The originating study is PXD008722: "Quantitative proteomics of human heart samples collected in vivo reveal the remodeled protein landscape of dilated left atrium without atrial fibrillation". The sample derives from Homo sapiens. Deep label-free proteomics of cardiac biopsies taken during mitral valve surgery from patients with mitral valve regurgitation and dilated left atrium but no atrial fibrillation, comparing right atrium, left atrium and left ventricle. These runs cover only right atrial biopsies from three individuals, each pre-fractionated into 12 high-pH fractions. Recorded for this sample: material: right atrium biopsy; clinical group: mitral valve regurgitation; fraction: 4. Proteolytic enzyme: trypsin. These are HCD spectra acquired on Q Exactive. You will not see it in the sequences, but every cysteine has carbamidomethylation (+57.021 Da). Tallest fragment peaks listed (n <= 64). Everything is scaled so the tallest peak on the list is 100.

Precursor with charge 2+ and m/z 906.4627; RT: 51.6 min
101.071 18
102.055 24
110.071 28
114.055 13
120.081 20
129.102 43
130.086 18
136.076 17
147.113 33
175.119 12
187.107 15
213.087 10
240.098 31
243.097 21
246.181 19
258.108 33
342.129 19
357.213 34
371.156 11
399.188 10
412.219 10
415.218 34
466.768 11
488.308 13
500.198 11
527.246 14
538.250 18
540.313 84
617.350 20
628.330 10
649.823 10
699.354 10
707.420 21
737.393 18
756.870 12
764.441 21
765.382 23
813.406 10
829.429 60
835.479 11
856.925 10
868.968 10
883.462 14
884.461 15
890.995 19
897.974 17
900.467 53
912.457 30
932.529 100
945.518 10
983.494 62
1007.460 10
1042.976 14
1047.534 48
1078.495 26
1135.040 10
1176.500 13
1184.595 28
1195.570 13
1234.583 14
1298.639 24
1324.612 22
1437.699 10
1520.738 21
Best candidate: VSLDVNHFAPDELT[Formyl]VK
Certainty: fairly high
Mods: formylation on T14
Chemical formula: C81H126N20O27
Monoisotopic mass: 1810.9101 Da
Intensity explained: 55%
Bond coverage: 14 of 15
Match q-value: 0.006
Protein match: Heat shock protein beta-1 (HSPB1, P04792)
Residues: 97-112
Precursor neutral mass: 1810.911 Da
Annotated peaks: y1 = 147.11, y2 = 246.18, y4 = 488.31, y5 = 617.35, y7 = 829.43, y8 = 900.47, y9 = 1047.53, y10 = 1184.60, y11 = 1298.64, y11^2 = 649.82, y12^2 = 699.35, y13^2 = 756.87, y14^2 = 813.41, y15^2 = 856.93, b2 = 187.11, b4 = 415.22, b6 = 628.33, b7 = 765.38, b8 = 912.46, b9 = 983.49, b11 = 1195.57, b12 = 1324.61, b13 = 1437.70, y1-H2O = 129.10, y1-NH3 = 130.09, y3-H2O = 357.21, a7 = 737.39, a8 = 884.46, int. PD = 213.09, int. PDE = 342.13, Imm-E = 102.06, Imm-H = 110.07, Imm-F = 120.08